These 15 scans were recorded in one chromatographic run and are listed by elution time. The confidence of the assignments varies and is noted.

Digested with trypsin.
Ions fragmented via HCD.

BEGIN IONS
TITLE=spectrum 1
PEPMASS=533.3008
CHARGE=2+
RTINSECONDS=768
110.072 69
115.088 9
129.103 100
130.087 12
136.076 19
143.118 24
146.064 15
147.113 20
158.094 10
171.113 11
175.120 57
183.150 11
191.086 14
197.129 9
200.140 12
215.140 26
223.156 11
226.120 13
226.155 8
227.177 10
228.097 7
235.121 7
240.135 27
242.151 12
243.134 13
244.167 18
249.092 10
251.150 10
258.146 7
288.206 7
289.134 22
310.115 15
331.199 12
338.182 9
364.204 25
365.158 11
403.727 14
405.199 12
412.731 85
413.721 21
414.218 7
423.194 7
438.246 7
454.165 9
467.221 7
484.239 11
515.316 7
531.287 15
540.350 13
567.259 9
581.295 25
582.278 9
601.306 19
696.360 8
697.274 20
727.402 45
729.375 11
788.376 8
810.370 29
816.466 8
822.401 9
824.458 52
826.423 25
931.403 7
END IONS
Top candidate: AGLPPEEKPK - likely
Peak annotations:
129.103  y1-H2O
130.087  y1-NH3
147.113  y1
226.155  y2-H2O
242.151  b3
244.167  y2
364.204  y6^2
403.727  y7-H2O^2
412.731  y7^2
484.239  internal PEEK
581.295  internal PPEEK
727.402  y6
824.458  y7

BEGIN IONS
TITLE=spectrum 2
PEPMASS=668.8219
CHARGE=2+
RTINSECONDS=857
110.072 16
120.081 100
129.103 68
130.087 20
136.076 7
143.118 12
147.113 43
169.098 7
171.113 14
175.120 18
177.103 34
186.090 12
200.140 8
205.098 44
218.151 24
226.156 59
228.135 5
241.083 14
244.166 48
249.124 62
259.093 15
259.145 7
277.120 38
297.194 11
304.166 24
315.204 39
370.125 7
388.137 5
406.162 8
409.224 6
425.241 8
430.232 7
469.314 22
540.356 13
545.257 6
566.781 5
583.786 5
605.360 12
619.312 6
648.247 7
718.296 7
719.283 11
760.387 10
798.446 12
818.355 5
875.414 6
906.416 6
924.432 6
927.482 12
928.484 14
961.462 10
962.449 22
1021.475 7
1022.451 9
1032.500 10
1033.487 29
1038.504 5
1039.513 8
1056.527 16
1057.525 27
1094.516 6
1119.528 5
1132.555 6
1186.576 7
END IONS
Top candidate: GFVASN(+0.98)SKDDPAK - confident
Bonds covered: 10 of 12
Peak annotations:
120.081  imm. F
129.103  y1-H2O
130.087  y1-NH3
147.113  y1
177.103  a2
200.140  y2-H2O
205.098  b2
218.151  y2
297.194  y3-H2O
304.166  b3
315.204  y3
430.232  y4
545.257  y5
566.781  y11^2
760.387  y7
875.414  y8
962.449  y9
1022.451  b10
1033.487  y10
1132.555  y11

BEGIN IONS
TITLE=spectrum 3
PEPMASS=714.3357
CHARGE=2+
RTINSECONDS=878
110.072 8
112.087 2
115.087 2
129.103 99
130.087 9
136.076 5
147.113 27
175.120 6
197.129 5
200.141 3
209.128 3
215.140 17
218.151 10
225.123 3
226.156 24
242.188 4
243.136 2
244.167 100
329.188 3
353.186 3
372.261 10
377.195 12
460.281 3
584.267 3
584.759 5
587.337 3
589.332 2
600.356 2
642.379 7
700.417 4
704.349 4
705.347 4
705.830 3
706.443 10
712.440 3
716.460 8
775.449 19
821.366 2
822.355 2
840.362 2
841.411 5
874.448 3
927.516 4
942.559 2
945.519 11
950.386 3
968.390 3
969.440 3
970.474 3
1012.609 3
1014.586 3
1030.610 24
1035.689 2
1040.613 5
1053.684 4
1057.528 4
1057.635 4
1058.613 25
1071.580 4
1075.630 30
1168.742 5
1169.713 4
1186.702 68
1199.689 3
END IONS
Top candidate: EIQSQ(+0.98)HDELEAK - possible; ELQSQ(+0.98)HDELEAK - possible; EIQ(+0.98)SQHDELEAK - unlikely
Peak annotations for the leading candidate:
110.072  imm. H
129.103  y1-H2O
130.087  y1-NH3
147.113  y1
200.141  y2-H2O
215.140  a2
218.151  y2
225.123  b2-H2O
243.136  b2
329.188  y3-H2O
353.186  b3-H2O
460.281  y4
584.267  y10-H2O^2
584.759  y10-NH3^2
704.349  y6
705.830  prec-NH3^2
841.411  y7
950.386  b8-H2O

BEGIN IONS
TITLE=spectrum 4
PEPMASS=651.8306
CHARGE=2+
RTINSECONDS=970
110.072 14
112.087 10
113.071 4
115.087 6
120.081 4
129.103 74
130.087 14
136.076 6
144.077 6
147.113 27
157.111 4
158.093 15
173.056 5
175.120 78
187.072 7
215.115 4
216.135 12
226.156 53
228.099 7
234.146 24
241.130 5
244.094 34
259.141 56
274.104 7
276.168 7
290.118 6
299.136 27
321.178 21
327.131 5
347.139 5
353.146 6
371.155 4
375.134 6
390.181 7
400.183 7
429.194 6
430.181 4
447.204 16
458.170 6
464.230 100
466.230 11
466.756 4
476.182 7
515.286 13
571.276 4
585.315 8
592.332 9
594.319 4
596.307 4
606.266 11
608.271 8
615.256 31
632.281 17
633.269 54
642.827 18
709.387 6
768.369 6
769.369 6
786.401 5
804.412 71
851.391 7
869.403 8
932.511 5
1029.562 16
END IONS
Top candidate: N(+0.98)GTPKPDASISSK - confident
Bonds covered: 11 of 12
Peak annotations:
129.103  y1-H2O
130.087  y1-NH3
147.113  y1
173.056  b2
216.135  y2-H2O
234.146  y2
274.104  b3
321.178  y3
353.146  b4-H2O
371.155  b4
466.756  y9^2
515.286  y10^2
571.276  internal PDASIS
585.315  y12-H2O^2
592.332  y6
594.319  y12^2
596.307  b6
642.827  prec-H2O^2
786.401  y8-H2O
804.412  y8
851.391  b9-H2O
869.403  b9
932.511  y9
1029.562  y10

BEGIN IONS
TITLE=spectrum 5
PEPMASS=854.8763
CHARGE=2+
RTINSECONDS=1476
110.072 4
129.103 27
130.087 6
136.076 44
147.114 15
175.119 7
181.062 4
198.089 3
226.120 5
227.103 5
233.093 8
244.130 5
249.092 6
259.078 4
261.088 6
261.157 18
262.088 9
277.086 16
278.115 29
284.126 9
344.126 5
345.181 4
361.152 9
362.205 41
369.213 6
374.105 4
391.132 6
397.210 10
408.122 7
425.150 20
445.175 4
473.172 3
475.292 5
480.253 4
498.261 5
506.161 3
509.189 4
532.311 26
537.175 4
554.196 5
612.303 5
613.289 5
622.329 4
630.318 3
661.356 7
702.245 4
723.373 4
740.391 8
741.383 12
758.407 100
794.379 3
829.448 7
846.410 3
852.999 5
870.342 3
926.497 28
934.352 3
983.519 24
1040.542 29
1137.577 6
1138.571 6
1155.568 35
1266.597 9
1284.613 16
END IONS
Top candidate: YNM(+15.99)EN(+0.98)GGPAPEGITNK - confident
Bonds covered: 14 of 15
Peak annotations:
129.103  y1-H2O
130.087  y1-NH3
136.076  imm. Y
147.114  y1
226.120  internal GPA
227.103  internal PE
244.130  y2-NH3
249.092  internal M(+15.99)E-CO
259.078  internal M(+15.99)E-H2O
261.088  b2-NH3
261.157  y2
262.088  internal NM(+15.99)
277.086  internal M(+15.99)E
278.115  b2
284.126  internal PEG
345.181  y3-NH3
361.152  b3-CH4SO
362.205  y3
391.132  internal NM(+15.99)E
397.210  internal PEGI
408.122  b3-NH3
425.150  b3
475.292  y4
498.261  internal PEGIT
506.161  internal NM(+15.99)EN(+0.98)
532.311  y5
554.196  b4
612.303  internal PEGITN
661.356  y6
740.391  y7-H2O
741.383  y7-NH3
758.407  y7
829.448  y8
926.497  y9
983.519  y10
1040.542  y11
1155.568  y12
1266.597  y13-H2O
1284.613  y13

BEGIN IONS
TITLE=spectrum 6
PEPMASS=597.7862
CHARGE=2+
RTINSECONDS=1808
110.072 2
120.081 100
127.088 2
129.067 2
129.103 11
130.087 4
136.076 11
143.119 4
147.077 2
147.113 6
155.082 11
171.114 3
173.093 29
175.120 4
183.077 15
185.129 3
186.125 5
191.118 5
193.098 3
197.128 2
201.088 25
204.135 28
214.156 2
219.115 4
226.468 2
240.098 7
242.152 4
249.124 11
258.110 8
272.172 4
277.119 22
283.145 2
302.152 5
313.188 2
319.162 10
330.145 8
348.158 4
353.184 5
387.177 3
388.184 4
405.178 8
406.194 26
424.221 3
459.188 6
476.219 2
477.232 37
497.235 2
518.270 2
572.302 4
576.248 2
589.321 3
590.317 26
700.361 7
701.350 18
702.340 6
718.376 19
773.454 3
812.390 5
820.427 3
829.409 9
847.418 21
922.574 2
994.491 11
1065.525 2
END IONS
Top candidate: EAFEQLASDGK - likely
Peak annotations:
120.081  imm. F
129.103  y1-H2O
130.087  y1-NH3
147.113  y1
173.093  a2
183.077  b2-H2O
185.129  internal LA
186.125  y2-H2O
191.118  internal AF-CO
201.088  b2
204.135  y2
214.156  internal QL-CO
219.115  internal AF
240.098  internal EQ-H2O
242.152  internal QL
249.124  internal FE-CO
258.110  internal EQ
277.119  internal FE
313.188  internal QLA
319.162  y3
330.145  b3-H2O
348.158  b3
388.184  y4-H2O
405.178  internal FEQ
406.194  y4
459.188  b4-H2O
476.219  internal AFEQ
477.232  y5
572.302  y6-H2O
590.317  y6
700.361  y7-H2O
701.350  y7-NH3
718.376  y7
829.409  y8-H2O
847.418  y8
994.491  y9
1065.525  y10

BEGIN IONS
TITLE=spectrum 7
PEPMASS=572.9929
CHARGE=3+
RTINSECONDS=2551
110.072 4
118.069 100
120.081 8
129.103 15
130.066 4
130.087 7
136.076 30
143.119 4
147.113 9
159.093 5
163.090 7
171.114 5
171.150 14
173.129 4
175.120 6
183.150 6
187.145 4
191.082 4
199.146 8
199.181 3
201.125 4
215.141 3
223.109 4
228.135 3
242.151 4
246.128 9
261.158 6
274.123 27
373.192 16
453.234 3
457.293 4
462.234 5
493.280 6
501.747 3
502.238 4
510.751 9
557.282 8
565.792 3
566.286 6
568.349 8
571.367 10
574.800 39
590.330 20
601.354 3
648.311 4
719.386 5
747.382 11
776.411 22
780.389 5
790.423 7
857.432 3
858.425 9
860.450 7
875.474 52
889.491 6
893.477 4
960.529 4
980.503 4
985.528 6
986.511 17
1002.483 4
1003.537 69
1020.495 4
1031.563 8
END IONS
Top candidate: VVLTSSVAAVAFN(+0.98)GKPR - probable
Bonds covered: 8 of 16
Peak annotations:
120.081  imm. F
171.150  a2
175.120  y1
199.146  b2
457.293  y4
719.386  y6
790.423  y7
889.491  y8
960.529  y9
1031.563  y10

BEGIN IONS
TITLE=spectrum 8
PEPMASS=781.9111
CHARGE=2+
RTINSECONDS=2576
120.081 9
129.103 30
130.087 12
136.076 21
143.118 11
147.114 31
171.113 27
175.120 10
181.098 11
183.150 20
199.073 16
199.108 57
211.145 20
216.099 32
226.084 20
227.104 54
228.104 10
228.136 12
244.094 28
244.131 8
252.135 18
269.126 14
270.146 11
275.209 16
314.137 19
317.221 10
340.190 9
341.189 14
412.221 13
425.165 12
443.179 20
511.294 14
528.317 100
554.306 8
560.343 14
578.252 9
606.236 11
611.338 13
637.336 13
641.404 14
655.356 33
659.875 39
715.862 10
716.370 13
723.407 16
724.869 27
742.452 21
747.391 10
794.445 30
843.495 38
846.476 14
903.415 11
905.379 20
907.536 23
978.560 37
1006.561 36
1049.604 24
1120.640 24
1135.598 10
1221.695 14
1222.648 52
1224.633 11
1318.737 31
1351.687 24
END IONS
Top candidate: IPESEYTTLPNGLK at M+1 - confident
Bonds covered: 11 of 13
Peak annotations:
129.103  y1-H2O
130.087  y1-NH3
136.076  imm. Y
147.114  y1
183.150  a2
211.145  b2
269.126  internal PNG
314.137  internal PES
317.221  y3
340.190  b3
443.179  internal PESE
511.294  y5-NH3
528.317  y5
641.404  y6
715.862  y13-H2O^2
716.370  y13-H2O^2+i
724.869  y13^2
742.452  y7
843.495  y8
903.415  b8-H2O
1006.561  y9
1135.598  y10
1222.648  y11
1351.687  y12

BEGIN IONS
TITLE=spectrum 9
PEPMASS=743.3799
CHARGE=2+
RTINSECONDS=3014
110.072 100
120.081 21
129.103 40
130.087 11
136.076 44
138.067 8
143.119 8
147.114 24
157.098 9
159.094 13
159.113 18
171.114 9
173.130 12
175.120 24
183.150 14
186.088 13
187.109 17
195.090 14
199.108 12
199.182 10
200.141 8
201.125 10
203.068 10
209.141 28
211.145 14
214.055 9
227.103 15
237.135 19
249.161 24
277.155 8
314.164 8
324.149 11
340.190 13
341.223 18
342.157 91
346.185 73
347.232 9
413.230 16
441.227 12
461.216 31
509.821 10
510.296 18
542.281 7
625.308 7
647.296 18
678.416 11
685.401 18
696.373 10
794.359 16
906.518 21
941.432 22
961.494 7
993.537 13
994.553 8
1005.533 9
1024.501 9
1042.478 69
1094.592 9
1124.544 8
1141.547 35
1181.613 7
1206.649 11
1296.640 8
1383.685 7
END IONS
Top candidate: VSDSTSPLWYSIK at M+3 - confident
Bonds covered: 10 of 12
Peak annotations:
129.103  y1-H2O
130.087  y1-NH3
136.076  imm. Y
147.114  y1
159.094  imm. W
159.113  a2
187.109  b2
347.232  y3
510.296  y4
696.373  y5
906.518  y7
993.537  y8
1094.592  y9
1181.613  y10
1296.640  y11
1383.685  y12

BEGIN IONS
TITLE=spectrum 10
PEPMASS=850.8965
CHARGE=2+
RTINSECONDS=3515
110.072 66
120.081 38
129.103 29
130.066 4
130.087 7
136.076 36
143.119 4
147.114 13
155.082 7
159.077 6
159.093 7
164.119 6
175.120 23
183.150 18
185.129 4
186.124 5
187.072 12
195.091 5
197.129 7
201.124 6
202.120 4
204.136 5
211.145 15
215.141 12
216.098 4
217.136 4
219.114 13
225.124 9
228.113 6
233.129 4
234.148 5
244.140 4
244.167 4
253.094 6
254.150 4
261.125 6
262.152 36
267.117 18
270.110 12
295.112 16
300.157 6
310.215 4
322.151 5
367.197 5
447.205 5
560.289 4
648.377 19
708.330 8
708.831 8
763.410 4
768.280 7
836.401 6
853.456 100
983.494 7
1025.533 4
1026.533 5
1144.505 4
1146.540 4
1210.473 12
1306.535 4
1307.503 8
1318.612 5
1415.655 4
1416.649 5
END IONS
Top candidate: GEVPGDYGYDPFGLSK - probable
Bonds covered: 9 of 15
Specificity: one end was not made by the enzyme
Peak annotations:
120.081  imm. F
129.103  y1-H2O
130.087  y1-NH3
136.076  imm. Y
147.114  y1
159.077  a2
187.072  b2
234.148  y2
254.150  internal VPG
270.110  internal PGD
648.377  y6
708.330  y13^2
708.831  y13^2+i
763.410  y7
983.494  y9
1146.540  y10
1318.612  y12
1415.655  y13
1416.649  y13+i

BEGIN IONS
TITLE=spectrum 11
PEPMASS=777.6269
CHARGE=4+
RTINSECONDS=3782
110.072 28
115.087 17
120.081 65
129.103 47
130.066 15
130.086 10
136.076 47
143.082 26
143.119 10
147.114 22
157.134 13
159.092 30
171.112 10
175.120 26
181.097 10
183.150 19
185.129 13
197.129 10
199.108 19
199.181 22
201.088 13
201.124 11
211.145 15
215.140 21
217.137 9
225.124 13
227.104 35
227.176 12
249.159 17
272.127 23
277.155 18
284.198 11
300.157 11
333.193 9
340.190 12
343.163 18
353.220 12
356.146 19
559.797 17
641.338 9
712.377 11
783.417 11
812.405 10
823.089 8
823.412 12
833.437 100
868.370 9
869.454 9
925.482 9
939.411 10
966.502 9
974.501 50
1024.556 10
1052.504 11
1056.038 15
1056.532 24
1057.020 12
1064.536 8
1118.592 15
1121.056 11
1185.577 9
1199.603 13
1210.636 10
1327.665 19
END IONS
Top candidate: AAEALADPEEYPNLFEHWQIAHSVE(+14.02)AR - unlikely
Peak annotations:
110.072  imm. H
115.087  a2
120.081  imm. F
136.076  imm. Y
143.082  b2
159.092  imm. W
175.120  y1
272.127  b3
300.157  internal LAD
343.163  b4
356.146  internal PEE
712.377  y6
783.417  y7
812.405  y13^2
974.501  y16^2
1024.556  y9
1056.038  y17^2
1056.532  y17^2+i
1210.636  y10

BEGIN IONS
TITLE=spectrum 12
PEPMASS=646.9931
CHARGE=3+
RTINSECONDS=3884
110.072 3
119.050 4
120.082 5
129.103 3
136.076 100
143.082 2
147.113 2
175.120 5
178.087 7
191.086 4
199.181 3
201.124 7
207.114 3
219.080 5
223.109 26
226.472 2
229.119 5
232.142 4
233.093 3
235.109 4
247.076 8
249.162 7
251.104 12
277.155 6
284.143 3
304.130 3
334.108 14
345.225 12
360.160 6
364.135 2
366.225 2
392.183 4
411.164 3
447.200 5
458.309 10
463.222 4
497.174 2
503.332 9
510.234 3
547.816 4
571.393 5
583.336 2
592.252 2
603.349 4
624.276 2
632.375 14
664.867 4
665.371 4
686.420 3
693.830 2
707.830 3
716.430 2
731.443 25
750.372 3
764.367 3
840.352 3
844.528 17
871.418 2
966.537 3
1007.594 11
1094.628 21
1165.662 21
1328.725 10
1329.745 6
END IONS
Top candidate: YSMDLYASYIVESLRK at M+1 - confident
Bonds covered: 11 of 15
Peak annotations:
129.103  y1-H2O
136.076  imm. Y
147.113  y1
191.086  internal SM-CO
201.124  internal SL
207.114  internal YA-CO
219.080  internal SM
223.109  a2
229.119  internal DL
233.093  b2-H2O
235.109  internal YA
247.076  internal MD
249.162  internal LY-CO
251.104  b2
277.155  internal LY
334.108  internal SMD
360.160  internal MDL
364.135  b3-H2O
366.225  y6^2
392.183  internal DLY
463.222  internal DLYA
497.174  b4
503.332  y4
547.816  y9^2
583.336  y10^2
592.252  b5-H2O
632.375  y5
664.867  y11^2
665.371  y11^2+i
731.443  y6
844.528  y7
1007.594  y8
1094.628  y9
1165.662  y10
1328.725  y11

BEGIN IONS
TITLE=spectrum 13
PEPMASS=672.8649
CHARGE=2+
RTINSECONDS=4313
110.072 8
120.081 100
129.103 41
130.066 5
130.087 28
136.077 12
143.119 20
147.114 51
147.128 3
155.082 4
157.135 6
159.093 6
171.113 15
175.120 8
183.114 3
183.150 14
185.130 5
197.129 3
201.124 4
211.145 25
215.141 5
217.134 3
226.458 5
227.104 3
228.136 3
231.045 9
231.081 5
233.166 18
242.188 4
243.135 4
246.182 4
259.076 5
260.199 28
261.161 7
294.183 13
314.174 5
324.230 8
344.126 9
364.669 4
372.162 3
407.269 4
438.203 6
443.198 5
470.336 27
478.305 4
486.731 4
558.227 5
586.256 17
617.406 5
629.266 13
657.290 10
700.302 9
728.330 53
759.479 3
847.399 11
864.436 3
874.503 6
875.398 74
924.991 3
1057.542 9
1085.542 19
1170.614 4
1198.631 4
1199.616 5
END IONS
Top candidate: M(+15.99)E(-18.01)LVDAAFPLLK - probable
Bonds covered: 9 of 11
Peak annotations:
120.081  imm. F
129.103  y1-H2O
130.087  y1-NH3
147.114  y1
183.150  internal PL-CO
211.145  internal PL
231.081  a2
242.188  y2-H2O
259.076  b2
260.199  y2
324.230  internal PLL
372.162  b3
470.336  y4
586.256  b5
617.406  y5
657.290  b6
728.330  b7
759.479  y7
874.503  y8
875.398  b8
1057.542  a10
1085.542  b10
1198.631  b11

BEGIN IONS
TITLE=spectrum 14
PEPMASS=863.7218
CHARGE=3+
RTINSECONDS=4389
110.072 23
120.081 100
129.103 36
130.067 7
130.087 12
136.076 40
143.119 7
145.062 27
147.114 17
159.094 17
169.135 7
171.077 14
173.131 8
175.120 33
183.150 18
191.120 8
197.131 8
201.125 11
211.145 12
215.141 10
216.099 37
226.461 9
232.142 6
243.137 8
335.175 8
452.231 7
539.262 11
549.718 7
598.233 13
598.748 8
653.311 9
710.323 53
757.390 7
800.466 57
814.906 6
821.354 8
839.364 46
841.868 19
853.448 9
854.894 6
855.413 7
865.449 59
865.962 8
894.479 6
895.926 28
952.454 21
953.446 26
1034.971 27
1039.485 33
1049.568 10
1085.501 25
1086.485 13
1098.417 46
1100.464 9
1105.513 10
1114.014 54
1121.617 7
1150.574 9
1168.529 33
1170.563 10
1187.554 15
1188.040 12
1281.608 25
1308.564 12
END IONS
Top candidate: SGAFGTYDYNPLLESLEGNSGYGR, carrying a sodium ion in place of a proton (+21.982 Da) at an undetermined site - probable
Peak annotations:
120.081  imm. F
136.076  imm. Y
145.062  b2
173.131  internal SL-CO
175.120  y1
183.150  internal PL-CO
201.125  internal SL
211.145  internal PL
215.141  internal LE-CO
216.099  b3
232.142  y2
243.137  internal LE
452.231  y4
539.262  y5
653.311  y6
710.323  y7
821.354  y8-H2O
839.364  y8
952.454  y9
953.446  y17^2
1034.971  y18^2
1039.485  y10
1085.501  y19^2
1098.417  b10
1105.513  y20-NH3^2
1114.014  y20^2
1168.529  y11
1187.554  y21^2
1281.608  y12
1308.564  b12

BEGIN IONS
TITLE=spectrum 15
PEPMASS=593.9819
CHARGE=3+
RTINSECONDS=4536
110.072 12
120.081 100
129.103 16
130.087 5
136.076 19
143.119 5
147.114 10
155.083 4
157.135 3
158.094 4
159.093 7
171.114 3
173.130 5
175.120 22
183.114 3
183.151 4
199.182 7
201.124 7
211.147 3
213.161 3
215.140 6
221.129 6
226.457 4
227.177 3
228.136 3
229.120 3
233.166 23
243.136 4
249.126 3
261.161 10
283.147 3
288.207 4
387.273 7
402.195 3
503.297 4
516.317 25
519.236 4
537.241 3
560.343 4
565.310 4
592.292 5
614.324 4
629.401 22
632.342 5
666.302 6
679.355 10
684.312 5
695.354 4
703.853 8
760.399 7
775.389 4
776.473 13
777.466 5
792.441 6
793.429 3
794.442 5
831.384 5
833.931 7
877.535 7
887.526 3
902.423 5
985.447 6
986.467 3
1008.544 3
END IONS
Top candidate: EGVHNFFATFIEVLR at M+1 - confident
Bonds covered: 10 of 14
Peak annotations:
110.072  imm. H
120.081  imm. F
158.094  y1-NH3
175.120  y1
201.124  internal EV-CO
213.161  internal VL
215.140  internal IE-CO
221.129  internal TF-CO
229.120  internal EV
233.166  internal FI-CO
243.136  internal IE
249.126  internal TF
261.161  internal FI
288.207  y2
387.273  y3
516.317  y4
519.236  b5-H2O
537.241  b5
629.401  y5
666.302  b6-H2O
684.312  b6
776.473  y6
831.384  b7
902.423  b8
985.447  b9-H2O